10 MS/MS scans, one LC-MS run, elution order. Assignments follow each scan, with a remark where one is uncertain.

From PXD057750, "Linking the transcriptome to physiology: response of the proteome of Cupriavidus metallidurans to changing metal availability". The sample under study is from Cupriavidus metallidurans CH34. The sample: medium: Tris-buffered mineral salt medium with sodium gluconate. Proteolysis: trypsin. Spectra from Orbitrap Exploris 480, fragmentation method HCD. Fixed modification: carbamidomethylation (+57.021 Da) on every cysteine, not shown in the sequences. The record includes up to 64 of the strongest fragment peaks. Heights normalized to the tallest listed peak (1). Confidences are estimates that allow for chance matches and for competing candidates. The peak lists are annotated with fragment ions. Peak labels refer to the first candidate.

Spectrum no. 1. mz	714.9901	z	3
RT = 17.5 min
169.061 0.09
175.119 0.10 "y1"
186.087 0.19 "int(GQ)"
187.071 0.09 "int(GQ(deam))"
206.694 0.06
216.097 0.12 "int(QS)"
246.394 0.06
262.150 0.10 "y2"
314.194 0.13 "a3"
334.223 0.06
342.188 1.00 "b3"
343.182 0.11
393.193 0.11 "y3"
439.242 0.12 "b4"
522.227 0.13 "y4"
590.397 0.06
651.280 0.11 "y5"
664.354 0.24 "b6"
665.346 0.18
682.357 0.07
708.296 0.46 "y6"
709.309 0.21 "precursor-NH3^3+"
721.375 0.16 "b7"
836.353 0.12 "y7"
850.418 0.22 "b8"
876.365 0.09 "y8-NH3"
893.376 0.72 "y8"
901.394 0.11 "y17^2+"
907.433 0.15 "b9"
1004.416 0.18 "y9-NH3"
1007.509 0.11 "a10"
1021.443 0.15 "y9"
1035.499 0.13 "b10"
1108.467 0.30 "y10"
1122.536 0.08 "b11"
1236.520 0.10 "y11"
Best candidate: RGQPPQGQ(deam)GQSQGQGEEMSR, confident
Modified residues: deamidation on Q8; Elemental formula: C83H135N31O34S; Monoisotopic mass: 2141.9508 Da; Mass error: -1.1 ppm; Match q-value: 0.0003; Source protein: Probable periplasmic serine endoprotease DegP-like (mucD, Q1LKM7); Position in protein: 96-115; Residues the ladder does not order: R1-Q3, P5-Q6

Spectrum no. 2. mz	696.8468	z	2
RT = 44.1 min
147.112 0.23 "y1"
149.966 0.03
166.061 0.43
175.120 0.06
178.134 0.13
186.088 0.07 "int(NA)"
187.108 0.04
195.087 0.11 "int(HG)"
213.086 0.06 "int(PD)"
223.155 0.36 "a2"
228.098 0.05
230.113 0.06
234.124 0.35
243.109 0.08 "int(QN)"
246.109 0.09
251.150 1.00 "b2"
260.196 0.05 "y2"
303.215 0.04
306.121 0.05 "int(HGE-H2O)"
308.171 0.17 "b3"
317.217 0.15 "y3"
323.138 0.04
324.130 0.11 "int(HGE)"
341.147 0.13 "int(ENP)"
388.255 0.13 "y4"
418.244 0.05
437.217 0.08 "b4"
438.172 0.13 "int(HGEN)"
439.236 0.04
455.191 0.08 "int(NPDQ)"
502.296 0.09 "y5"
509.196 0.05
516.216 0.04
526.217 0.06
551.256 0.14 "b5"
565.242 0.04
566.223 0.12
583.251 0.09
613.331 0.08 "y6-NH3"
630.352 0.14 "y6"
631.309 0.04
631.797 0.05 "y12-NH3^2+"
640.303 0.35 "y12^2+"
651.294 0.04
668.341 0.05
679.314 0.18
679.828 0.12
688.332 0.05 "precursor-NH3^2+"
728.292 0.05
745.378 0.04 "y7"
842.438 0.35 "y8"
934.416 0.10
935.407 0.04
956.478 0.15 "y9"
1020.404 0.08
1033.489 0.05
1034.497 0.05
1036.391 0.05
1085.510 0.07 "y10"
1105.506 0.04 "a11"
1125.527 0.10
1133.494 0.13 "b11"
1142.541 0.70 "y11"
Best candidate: LHGENPDQNAGIK, confident
Modified residues: none; Elemental formula: C58H93N19O21; Monoisotopic mass: 1391.6793 Da; Mass error: -0.2 ppm; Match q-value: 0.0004; Source protein: Chaperonin GroEL (groEL, Q1LQS4); Position in protein: 429-441; Residues the ladder does not order: none

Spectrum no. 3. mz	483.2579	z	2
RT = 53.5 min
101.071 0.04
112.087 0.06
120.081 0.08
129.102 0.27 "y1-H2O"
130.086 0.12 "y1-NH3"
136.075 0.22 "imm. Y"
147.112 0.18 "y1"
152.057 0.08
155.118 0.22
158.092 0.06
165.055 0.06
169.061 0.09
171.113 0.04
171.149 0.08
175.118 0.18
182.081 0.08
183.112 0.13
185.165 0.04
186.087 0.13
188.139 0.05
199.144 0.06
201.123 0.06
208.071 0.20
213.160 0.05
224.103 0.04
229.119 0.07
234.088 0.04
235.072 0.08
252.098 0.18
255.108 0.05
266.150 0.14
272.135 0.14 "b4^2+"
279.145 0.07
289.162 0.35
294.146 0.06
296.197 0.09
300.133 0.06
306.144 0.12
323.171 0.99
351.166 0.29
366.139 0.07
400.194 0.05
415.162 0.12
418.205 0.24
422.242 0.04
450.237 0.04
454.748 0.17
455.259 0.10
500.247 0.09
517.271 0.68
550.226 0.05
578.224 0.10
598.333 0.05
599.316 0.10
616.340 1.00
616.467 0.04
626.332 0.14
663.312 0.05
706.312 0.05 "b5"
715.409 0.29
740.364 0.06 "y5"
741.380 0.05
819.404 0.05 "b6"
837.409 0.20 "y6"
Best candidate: KPW(ox)DYLK, possible

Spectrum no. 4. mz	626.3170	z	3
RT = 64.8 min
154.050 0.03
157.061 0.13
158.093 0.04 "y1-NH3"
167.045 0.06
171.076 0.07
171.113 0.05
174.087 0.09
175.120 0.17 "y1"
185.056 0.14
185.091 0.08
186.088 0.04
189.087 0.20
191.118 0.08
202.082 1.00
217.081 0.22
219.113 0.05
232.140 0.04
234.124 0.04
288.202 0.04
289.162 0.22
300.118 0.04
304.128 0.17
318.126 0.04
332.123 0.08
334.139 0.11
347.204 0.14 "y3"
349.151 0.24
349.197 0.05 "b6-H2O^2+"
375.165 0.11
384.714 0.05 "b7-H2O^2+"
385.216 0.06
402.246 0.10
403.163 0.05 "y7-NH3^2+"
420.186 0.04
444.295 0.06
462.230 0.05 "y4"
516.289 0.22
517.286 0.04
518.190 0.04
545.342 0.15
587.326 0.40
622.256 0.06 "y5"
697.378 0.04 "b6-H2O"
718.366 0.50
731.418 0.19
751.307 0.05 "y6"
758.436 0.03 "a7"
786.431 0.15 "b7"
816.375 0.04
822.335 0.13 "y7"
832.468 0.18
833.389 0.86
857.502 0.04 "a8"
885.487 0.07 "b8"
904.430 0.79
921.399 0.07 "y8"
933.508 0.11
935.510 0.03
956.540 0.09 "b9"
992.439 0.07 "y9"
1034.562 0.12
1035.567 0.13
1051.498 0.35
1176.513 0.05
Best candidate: RIVNMTAVAVAECN(deam)ATR, probable
Modified residues: deamidation on N14; Elemental formula: C76H133N25O26S2; Monoisotopic mass: 1875.9295 Da; Mass error: -0.2 ppm; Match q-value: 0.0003; Source protein: NADP-dependent fused malic enzyme oxidoreductase phosphotransacetylase (maeB, Q1LQ12); Position in protein: 757-773; Residues the ladder does not order: R1-A7, A15-T16

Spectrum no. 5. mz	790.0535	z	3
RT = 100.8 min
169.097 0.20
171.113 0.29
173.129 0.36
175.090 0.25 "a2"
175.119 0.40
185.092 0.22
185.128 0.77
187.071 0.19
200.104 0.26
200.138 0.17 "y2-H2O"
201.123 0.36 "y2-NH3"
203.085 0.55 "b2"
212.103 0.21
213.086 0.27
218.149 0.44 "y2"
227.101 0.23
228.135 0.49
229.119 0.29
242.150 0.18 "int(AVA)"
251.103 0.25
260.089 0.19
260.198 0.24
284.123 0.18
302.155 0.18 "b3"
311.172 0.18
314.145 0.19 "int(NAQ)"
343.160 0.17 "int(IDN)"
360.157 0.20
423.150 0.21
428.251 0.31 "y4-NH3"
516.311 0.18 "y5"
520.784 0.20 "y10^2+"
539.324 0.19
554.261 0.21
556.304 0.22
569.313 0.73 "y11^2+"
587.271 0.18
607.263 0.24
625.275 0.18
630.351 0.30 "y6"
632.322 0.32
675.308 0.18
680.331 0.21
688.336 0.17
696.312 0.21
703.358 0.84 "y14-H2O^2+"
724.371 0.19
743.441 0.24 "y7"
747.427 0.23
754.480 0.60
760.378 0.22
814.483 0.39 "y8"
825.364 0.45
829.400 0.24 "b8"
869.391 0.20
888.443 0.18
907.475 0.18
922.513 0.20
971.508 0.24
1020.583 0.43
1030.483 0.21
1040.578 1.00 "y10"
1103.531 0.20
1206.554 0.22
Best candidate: MAVADDLIDNDGPPEALNAQVAK isolated at M+1, probable; alternatively MAVADDLIDN(deam)DGPPEALNAQVAK, unlikely
Modified residues: none; Elemental formula: C100H163N27O37S; Monoisotopic mass: 2366.1424 Da; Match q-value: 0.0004; Source protein: Dephospho-CoA kinase (coaE, Q1LIP3); Position in protein: 170-192; Residues the ladder does not order: M1-A2, A4-I8, D9-G12, P14-E15, A19-V21, A22-K23

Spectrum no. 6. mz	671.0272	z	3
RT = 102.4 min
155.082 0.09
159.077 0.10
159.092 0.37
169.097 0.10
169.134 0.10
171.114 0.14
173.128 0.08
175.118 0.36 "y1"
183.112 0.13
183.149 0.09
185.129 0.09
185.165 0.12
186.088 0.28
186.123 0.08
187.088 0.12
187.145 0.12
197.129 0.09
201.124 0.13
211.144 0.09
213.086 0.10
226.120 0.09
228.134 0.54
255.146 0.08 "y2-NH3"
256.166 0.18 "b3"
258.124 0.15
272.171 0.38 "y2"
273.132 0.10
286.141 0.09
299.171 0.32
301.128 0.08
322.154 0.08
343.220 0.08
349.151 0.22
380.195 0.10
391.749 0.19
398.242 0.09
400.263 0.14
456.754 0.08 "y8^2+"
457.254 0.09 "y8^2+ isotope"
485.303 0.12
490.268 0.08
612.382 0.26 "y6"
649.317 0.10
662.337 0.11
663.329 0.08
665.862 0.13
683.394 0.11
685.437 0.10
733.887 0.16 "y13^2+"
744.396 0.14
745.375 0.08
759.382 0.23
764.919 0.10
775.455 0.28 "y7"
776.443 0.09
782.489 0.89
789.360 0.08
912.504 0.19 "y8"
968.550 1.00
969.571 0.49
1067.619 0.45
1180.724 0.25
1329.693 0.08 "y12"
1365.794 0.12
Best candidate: AALAFAHGFNVHYGAVIPR, probable
Modified residues: none; Elemental formula: C95H139N27O22; Monoisotopic mass: 2010.0588 Da; Mass error: +0.5 ppm; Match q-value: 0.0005; Source protein: Ketol-acid reductoisomerase (NADP(+)) (ilvC, Q1LPX7); Position in protein: 101-119; Residues the ladder does not order: A1-L3, A4-A6, G8-V11, G14-I17

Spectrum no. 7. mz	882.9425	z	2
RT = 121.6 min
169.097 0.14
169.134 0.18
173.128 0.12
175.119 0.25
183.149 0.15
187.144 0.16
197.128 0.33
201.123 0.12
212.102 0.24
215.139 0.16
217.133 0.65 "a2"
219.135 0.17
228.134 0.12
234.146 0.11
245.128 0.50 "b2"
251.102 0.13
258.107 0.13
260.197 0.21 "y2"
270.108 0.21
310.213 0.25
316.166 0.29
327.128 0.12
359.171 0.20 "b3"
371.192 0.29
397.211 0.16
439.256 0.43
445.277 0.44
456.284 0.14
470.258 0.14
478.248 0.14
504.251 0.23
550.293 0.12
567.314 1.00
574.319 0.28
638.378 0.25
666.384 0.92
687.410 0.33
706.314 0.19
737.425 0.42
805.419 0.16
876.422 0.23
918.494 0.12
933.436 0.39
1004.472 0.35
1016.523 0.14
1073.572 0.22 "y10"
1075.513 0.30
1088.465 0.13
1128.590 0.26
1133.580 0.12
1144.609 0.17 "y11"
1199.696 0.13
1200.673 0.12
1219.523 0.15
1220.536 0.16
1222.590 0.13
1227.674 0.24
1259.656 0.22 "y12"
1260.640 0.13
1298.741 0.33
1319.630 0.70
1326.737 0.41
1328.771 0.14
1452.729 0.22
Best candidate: FPNFN(deam)ASLDGDNLVLK, likely

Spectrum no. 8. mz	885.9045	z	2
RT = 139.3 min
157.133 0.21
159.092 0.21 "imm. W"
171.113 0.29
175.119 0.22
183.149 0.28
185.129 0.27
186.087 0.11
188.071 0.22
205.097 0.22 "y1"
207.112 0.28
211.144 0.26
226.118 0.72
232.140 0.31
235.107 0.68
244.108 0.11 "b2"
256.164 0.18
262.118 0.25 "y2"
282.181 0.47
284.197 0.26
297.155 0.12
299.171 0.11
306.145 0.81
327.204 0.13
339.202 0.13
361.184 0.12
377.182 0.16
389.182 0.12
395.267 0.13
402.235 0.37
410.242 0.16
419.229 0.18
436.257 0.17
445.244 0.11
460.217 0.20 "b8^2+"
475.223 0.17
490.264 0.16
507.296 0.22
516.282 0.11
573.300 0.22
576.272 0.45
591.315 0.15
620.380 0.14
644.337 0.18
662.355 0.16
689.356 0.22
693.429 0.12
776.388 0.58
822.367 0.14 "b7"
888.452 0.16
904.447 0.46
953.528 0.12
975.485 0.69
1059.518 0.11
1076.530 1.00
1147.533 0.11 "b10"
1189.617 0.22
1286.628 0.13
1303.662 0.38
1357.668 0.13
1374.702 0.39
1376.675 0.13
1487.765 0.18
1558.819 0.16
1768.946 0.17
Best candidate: GWSAPHWPVEFGGTGW, probable
Modified residues: none; Elemental formula: C86H107N21O21; Monoisotopic mass: 1769.7950 Da; Mass error: -0.3 ppm; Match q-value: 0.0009; Source protein: Acyl-CoA dehydrogenase (Rmet_0944, Q1LPU6); Position in protein: 54-69; Residues the ladder does not order: G1-W2, S3-W7, V9-E10, F11-T14

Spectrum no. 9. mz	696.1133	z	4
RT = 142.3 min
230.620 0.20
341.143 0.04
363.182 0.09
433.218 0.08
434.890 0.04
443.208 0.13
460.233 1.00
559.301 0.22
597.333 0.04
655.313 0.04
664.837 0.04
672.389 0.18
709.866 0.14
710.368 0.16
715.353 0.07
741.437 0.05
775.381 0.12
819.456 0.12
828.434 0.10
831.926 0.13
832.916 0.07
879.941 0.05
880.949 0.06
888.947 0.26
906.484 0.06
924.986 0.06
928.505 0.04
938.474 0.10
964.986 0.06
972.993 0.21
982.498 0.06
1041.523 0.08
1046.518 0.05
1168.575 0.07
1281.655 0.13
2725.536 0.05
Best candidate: unassigned

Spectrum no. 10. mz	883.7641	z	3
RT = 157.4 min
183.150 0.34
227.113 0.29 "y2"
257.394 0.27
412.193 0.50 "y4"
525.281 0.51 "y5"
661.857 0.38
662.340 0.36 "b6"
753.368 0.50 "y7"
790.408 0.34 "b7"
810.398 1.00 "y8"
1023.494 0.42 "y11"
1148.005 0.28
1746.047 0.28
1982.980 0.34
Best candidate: GKYEALQWLMFQMGGVGPMLGQAH, probable
Modified residues: none; Elemental formula: C120H181N31O31S3; Monoisotopic mass: 2648.2702 Da; Mass error: +0.1 ppm; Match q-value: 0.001; Source protein: Glutathione S-transferase (gstI, Q1LPS3); Position in protein: 92-115; Residues the ladder does not order: G1-L6, W8-M13, G14-V16, P18-M19, G21-Q22, A23-H24